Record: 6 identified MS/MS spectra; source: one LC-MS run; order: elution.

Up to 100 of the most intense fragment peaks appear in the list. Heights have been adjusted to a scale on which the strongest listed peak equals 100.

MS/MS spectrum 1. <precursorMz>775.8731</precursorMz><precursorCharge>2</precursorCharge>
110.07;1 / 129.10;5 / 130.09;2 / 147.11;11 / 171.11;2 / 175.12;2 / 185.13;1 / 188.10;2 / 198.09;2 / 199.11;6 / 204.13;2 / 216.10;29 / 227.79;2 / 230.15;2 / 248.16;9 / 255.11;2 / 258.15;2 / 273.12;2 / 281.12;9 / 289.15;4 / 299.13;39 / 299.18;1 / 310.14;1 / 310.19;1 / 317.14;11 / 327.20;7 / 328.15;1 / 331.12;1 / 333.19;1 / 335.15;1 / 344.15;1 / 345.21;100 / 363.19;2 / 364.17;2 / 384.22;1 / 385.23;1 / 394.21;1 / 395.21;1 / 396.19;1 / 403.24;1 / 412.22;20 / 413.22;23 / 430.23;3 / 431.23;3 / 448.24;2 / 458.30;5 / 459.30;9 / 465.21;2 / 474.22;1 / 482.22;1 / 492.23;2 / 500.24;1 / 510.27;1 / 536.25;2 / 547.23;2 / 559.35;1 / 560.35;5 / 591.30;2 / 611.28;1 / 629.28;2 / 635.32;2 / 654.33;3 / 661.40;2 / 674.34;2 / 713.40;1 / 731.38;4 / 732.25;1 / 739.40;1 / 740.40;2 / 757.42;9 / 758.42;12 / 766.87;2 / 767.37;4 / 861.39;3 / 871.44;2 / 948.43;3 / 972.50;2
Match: QDPTHTHVVATC[Carbamidomethyl]GK
Estimated probability: 0.99
Alternatives: none
Bonds covered: 9 of 13
From protein: WD repeat-containing protein 74 (Wdr74, Q8VCG3)
Protein positions: 138-151
Residues whose order the peaks leave open: Q1-D2, P3-H5, H7-V8
Marked peaks:
ion	m/z
immonium H	110.07
y(1)-H2O	129.10
y(1)-NH3	130.09
y(1)	147.11
y(2)	204.13
a(2)	216.10
y(3)	364.17
y(4)	465.21
y(5)	536.25
y(6)	635.32
y(12)++	654.33
prec-H2O++	766.87
y(8)	871.44
y(9)	972.50
Probable second peptide in the scan: SQDATVSPGSEQSEK (2+), giving b(3) 331.12, y(3) 363.19, y(8) 861.39, y(9) 948.43

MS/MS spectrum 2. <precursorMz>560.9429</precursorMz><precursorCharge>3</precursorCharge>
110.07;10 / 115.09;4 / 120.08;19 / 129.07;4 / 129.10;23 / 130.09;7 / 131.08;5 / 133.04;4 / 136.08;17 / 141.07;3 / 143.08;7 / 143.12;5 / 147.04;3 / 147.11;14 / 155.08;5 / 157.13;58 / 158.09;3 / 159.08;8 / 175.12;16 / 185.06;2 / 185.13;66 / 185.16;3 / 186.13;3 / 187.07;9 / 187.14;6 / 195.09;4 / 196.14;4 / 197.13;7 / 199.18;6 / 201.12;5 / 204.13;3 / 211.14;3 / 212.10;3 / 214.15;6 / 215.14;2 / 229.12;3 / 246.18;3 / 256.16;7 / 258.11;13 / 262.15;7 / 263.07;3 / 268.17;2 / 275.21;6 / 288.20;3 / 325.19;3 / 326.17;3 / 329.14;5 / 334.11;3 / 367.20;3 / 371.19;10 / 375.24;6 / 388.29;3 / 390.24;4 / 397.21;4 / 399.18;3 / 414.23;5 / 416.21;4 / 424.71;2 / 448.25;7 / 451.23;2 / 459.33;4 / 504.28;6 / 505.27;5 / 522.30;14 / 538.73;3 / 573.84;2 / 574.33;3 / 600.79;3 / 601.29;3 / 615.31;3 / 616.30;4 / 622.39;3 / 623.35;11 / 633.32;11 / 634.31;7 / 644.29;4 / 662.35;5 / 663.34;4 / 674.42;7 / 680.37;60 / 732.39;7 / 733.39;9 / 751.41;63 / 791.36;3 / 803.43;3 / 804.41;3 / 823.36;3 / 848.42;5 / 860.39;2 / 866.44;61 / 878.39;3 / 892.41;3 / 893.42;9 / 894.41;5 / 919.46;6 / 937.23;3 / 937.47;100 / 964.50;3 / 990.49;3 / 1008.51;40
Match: DDGKLDFSAVENGSVK
Estimated probability: 0.90
Alternatives: none
Bonds covered: 9 of 15
From protein: Serine/threonine-protein kinase VRK1 (Vrk1, Q80X41)
Protein positions: 335-350
Residues whose order the peaks leave open: D1-D6, G13-S14
Marked peaks:
ion	m/z
immonium F	120.08
y(1)-H2O	129.10
y(1)-NH3	130.09
y(1)	147.11
y(2)	246.18
y(4)	390.24
y(5)	504.28
y(6)-H2O	615.31
y(6)-NH3	616.30
y(6)	633.32
b(6)	644.29
y(7)	732.39
b(7)	791.36
y(8)	803.43
b(8)-H2O	860.39
b(8)	878.39
Probable second peptide in the scan: LAADAGTFLSR (2+), giving y(1) 175.12, b(2) 185.13, b(3) 256.16, y(2) 262.15, b(4) 371.19, y(3) 375.24, y(4) 522.30, y(5) 623.35, y(6) 680.37, y(7) 751.41, y(8) 866.44, y(9) 937.47, y(10) 1008.51

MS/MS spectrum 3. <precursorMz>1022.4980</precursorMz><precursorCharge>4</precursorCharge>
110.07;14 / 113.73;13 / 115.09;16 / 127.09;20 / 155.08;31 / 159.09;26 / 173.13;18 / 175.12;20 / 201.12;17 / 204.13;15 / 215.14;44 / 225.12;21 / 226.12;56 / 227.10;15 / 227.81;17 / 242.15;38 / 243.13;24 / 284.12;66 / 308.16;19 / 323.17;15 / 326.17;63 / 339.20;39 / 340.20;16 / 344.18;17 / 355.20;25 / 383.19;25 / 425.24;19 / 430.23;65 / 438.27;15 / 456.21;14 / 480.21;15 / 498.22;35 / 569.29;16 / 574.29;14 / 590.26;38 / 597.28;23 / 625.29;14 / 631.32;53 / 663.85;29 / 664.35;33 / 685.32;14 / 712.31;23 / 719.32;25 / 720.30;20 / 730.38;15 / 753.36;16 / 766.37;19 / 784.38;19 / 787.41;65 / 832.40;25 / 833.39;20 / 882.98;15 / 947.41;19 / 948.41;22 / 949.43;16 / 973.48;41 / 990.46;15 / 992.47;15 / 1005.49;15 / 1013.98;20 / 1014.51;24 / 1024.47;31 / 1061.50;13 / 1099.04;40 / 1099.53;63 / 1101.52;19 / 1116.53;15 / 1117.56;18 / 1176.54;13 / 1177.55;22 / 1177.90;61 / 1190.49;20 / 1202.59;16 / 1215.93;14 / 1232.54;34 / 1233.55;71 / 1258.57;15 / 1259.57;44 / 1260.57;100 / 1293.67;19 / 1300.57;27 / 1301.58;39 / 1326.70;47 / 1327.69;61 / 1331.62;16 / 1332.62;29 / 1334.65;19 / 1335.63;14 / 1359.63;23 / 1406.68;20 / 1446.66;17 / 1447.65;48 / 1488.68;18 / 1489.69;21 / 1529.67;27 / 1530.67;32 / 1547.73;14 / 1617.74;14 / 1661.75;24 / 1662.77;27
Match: ELTVNPAAAGDVHPIMHHPPSQIDDLETQWGVGSSPQR
Estimated probability: 0.90
Alternatives: none
Bonds covered: 13 of 37
From protein: Kinesin-like protein KIF2A (Kif2a, P28740)
Protein positions: 551-588
Residues whose order the peaks leave open: E1-L2, V4-N5, P6-H13, P14-H18, P19-L26, T28-Q29, S34-Q37
Marked peaks:
ion	m/z
immonium H	110.07
immonium W	159.09
y(1)	175.12
a(2)	215.14
b(2)-H2O	225.12
b(2)	243.13
b(3)-H2O	326.17
b(3)	344.18
b(4)-H2O	425.24
y(5)	574.29
y(6)	631.32
y(7)	730.38
y(8)	787.41
y(9)	973.48
y(20)++	1099.04
y(33)+++	1177.55
y(11)	1202.59
y(12)	1331.62
y(25)++	1406.68
Probable second peptide in the scan: GPEVDVDVGDIDIEC[Carbamidomethyl]PEGK (2+), giving b(2) 155.08, y(2) 204.13, b(3) 284.12, b(4) 383.19, y(4) 430.23, b(5) 498.22, y(5) 590.26, b(6) 597.28, b(7) 712.31, y(8) 947.41, y(11) 1232.54

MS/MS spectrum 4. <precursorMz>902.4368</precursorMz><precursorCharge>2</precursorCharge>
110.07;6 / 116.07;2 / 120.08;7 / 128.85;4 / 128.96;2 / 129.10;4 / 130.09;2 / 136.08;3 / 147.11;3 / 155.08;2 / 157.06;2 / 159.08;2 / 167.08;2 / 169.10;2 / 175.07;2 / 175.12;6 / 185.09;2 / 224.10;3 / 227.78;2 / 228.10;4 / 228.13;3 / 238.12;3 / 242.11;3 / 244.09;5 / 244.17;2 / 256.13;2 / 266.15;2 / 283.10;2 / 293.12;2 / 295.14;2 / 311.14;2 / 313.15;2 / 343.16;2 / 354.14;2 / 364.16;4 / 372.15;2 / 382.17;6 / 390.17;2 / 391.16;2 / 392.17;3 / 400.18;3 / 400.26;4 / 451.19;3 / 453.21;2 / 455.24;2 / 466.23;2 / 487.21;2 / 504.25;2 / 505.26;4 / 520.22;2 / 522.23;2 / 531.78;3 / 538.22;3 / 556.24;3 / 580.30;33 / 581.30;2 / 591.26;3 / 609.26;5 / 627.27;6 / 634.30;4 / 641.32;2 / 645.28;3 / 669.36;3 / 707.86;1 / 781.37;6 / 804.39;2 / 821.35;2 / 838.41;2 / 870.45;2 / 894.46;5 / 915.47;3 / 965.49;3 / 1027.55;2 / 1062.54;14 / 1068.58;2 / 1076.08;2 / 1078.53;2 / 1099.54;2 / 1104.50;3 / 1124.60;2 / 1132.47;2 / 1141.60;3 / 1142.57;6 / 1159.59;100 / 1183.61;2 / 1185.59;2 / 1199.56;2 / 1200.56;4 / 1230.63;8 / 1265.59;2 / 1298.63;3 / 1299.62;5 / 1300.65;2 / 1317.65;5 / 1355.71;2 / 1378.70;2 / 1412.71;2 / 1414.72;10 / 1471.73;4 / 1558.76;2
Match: SSASGPSAPPALFELC[Carbamidomethyl]GR
Estimated probability: 0.99
Alternatives: none
Bonds covered: 15 of 17
From protein: Leucine-rich repeat-containing protein 41 (Lrrc41, Q8K1C9)
Protein positions: 35-52
Residues whose order the peaks leave open: C16-G17
Marked peaks:
ion	m/z
immonium F	120.08
internal-GP	155.08
b(2)-H2O	157.06
internal-SA	159.08
internal-PS-H2O	167.08
internal-AP	169.10
b(2)	175.07
y(1)	175.12
internal-PS	185.09
b(3)-H2O	228.10
internal-PSA-H2O	238.12
internal-SGP	242.11
internal-PSA	256.13
internal-APP	266.15
internal-ASGP	313.15
b(5)-H2O	372.15
b(5)	390.17
y(3)	392.17
b(6)	487.21
y(4)	505.26
y(9)++	531.78
b(7)-H2O	556.24
y(10)++	580.30
b(8)-H2O	627.27
y(5)	634.30
b(8)	645.28
y(13)++	707.86
y(6)	781.37
y(7)	894.46
y(8)	965.49
y(9)	1062.54
y(10)-H2O	1141.60
y(10)-NH3	1142.57
y(10)	1159.59
y(11)	1230.63
b(14)	1299.62
y(12)-NH3	1300.65
y(12)	1317.65
b(15)	1412.71
y(13)	1414.72
y(14)	1471.73
y(15)	1558.76

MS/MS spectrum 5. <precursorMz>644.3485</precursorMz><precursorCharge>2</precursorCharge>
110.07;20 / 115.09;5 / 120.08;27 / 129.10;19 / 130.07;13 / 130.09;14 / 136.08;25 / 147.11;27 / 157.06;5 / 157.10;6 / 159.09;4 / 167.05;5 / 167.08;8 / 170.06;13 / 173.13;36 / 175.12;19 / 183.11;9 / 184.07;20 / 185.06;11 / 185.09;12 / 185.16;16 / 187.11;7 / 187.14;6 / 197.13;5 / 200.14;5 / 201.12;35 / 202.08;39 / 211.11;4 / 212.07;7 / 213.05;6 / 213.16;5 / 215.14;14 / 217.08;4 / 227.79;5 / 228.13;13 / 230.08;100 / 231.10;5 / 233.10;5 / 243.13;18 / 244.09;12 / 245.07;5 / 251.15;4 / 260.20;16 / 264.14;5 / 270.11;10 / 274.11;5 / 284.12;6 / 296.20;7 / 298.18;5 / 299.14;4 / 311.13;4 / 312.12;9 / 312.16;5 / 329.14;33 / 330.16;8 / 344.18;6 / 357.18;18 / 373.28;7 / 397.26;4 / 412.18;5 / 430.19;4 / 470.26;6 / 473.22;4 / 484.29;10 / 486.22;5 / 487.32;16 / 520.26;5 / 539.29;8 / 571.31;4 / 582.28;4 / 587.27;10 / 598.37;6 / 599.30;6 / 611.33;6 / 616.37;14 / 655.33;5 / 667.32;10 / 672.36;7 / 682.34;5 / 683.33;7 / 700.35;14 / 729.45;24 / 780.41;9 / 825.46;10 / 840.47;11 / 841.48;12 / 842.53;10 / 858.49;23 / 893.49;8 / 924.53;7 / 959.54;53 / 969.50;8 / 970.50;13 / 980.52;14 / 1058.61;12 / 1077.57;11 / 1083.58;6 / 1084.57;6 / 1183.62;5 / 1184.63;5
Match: NDVTELENLIK
Estimated probability: 0.90
Alternatives: none
Bonds covered: 9 of 10
From protein: Swi5-dependent recombination DNA repair protein 1 homolog (Sfr1, Q8BP27)
Protein positions: 256-266
Residues whose order the peaks leave open: N1-D2
Marked peaks:
ion	m/z
y(1)-H2O	129.10
y(1)-NH3	130.09
y(1)	147.11
a(2)	202.08
b(2)-H2O	212.07
b(2)-NH3	213.05
b(2)	230.08
y(2)	260.20
b(3)-H2O	311.13
b(3)-NH3	312.12
b(3)	329.14
internal-TEL	344.18
internal-LEN	357.18
y(3)	373.28
b(4)-H2O	412.18
b(4)	430.19
internal-TELE	473.22
internal-ELEN	486.22
y(4)	487.32
y(5)	616.37
y(6)	729.45
y(7)	858.49
y(8)	959.54
y(9)	1058.61

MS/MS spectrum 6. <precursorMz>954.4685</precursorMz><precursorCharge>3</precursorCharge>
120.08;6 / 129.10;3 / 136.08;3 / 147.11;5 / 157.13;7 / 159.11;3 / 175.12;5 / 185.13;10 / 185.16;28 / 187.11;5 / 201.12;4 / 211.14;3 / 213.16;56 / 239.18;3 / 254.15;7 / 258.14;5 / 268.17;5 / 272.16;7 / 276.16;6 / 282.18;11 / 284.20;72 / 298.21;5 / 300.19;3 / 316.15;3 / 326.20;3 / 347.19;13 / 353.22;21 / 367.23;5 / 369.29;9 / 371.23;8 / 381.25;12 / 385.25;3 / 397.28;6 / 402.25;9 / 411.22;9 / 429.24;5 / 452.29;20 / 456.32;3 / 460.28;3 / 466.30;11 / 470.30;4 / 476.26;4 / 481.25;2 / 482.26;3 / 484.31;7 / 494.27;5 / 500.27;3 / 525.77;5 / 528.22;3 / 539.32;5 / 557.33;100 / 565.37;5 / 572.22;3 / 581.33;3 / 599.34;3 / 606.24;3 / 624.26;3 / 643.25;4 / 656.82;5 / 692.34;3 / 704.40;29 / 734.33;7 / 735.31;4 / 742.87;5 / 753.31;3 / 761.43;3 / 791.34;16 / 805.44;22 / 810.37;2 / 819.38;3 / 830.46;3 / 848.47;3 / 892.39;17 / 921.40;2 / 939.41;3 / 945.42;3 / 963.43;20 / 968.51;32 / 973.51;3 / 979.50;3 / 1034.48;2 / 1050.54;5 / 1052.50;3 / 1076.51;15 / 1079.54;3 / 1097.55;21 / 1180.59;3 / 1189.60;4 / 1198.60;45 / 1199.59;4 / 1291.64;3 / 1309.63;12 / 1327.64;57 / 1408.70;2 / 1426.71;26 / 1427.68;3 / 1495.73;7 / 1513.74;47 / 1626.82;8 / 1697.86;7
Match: AIHTAPVASMAFDATSTLLATGGC[Carbamidomethyl]DGAVR
Estimated probability: 0.99
Alternatives: none
Bonds covered: 16 of 28
From protein: Transducin beta-like protein 3 (Tbl3, Q8C4J7)
Protein positions: 106-134
Residues whose order the peaks leave open: A1-I2, H3-A5, P6-A8, S9-M10, F12-D13, S16-T17, G23-D25, G26-V28
Marked peaks:
ion	m/z
immonium F	120.08
a(2)	157.13
y(1)	175.12
b(2)	185.13
y(4)	402.25
b(5)-H2O	476.26
b(10)-H2O++	481.25
b(5)	494.27
b(11)++	525.77
b(13)++	656.82
b(14)++	692.34
y(7)	734.33
b(15)++	742.87
b(8)	761.43
y(8)	791.34
b(9)-H2O	830.46
y(9)	892.39
y(10)-H2O	945.42
y(10)	963.43
b(10)	979.50
b(11)	1050.54
y(11)	1076.51
y(12)	1189.60

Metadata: Biological source: Mus musculus. Enzyme: trypsin. How were the spectra acquired? On Orbitrap Exploris 480, using HCD.